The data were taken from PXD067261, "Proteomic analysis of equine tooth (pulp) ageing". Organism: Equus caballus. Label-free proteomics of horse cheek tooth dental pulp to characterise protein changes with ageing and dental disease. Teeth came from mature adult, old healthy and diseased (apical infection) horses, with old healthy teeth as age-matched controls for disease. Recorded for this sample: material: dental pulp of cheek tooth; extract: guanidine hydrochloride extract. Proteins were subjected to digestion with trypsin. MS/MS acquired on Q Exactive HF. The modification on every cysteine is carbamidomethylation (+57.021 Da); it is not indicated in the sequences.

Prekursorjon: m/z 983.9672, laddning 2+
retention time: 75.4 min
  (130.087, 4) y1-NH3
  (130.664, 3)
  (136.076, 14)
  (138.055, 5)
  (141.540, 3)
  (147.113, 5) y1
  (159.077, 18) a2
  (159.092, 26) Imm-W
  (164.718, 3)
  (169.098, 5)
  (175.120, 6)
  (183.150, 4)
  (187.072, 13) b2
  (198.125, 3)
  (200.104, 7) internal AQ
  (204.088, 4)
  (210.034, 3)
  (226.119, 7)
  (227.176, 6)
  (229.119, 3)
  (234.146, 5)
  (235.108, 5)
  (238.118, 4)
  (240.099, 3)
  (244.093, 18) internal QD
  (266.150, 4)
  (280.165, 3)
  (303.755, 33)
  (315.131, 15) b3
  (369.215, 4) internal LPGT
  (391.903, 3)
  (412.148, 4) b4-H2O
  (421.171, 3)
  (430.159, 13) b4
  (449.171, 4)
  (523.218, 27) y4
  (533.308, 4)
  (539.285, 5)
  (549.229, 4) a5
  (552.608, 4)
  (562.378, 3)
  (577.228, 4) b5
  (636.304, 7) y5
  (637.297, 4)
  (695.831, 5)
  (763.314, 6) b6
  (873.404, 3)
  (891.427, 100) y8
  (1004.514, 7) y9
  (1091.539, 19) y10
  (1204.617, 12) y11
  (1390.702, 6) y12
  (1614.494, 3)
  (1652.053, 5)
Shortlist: {"DAQDFWISLPGTLCSEK": 0.99}
Elemental formula: C87H131N21O29S
Precursor error: +2.9 ppm
Bonds covered: 11 of 16
Measured neutral mass: 1965.920 Da
Order not shown by the fragments: D1-A2, P10-T12, C14-E16